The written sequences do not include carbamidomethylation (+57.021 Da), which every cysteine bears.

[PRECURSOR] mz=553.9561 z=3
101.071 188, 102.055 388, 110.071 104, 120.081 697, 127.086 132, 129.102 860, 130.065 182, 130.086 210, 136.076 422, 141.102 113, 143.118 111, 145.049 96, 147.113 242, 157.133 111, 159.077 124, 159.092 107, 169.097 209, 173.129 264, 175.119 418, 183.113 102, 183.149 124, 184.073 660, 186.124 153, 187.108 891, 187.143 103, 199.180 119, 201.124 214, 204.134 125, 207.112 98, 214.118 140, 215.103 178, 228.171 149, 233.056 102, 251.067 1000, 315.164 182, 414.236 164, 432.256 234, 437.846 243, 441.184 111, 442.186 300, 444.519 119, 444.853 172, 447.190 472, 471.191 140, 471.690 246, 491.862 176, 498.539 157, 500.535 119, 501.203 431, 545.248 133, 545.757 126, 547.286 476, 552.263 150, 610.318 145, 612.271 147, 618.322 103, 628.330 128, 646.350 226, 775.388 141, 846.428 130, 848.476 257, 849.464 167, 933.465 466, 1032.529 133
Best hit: DVSLNVVSAEVDTVGR (99%)
Chemical formula: C69H118N20O27; Calculated monoisotopic mass: 1658.8475 Da; Precursor error: -0.6 ppm; Intensity explained: 28%; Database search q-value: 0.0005; From protein: ACT domain-containing protein (D9Q98_002301, A0A9D4TW48); Protein's organism: Chlorella vulgaris; Residues whose order the peaks leave open: D1-V2, S3-V6, T13-G15
Fragment matches: 175.12 is y1; 432.26 is y4; 547.29 is y5; 646.35 is y6; 775.39 is y7; 846.43 is y8; 933.47 is y9; 1032.53 is y10; 215.10 is b2; 628.33 is b6; 315.16 is y6-NH3++; 610.32 is b6-H2O; 187.11 is a2; 414.24 is int VSLN; 102.06 is E immonium

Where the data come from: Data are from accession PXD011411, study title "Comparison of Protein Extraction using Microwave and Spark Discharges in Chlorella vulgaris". The sample analysed here came from Chlorella vulgaris. Experimental condition: material: whole cells; treatment: spark discharge; extract: pellet; time: directly processed. The protease used was trypsin. Data were collected with HCD fragmentation on Q Exactive.